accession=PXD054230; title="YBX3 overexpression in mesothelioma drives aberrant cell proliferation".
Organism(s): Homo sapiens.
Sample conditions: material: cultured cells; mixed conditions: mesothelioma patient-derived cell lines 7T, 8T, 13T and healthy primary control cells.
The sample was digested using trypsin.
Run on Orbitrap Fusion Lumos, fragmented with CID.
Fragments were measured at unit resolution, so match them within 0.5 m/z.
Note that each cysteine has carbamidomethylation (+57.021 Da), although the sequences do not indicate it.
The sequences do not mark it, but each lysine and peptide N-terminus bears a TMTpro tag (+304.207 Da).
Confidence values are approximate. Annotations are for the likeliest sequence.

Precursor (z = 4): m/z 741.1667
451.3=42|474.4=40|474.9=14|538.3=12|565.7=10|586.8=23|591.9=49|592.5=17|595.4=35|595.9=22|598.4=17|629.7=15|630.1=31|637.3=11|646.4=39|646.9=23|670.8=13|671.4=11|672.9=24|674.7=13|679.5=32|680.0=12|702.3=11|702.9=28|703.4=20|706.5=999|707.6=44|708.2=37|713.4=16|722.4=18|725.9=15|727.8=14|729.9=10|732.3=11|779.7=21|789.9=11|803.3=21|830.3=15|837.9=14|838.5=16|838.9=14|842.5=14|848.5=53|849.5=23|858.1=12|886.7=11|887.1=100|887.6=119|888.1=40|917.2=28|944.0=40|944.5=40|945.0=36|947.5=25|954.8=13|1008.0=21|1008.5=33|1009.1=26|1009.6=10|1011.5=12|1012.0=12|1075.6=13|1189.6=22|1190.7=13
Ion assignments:
m/z 451.3: y1
m/z 646.4: b3
m/z 679.5: b10^2
m/z 702.9: y9^2
m/z 887.1: y13^2
m/z 944.0: y14^2
m/z 1189.6: b8
Leading candidate: VELSDVQNPAISITENVLHFK
Certainty: almost certain, 99%
Chemical formula: C121[13C]14H219N29[15N]4O40 | Calculated monoisotopic mass: 2960.6468 Da | Precursor error: -3.1 ppm | Matched intensity: 12% | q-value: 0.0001 | Protein match: Very-long-chain (3R)-3-hydroxyacyl-CoA dehydratase 3 (HACD3, Q9P035) | Residues: 23-43 | Residues whose order the peaks leave open: V1-L3, S4-Q7, P9-A10, I11-S12, I13-F20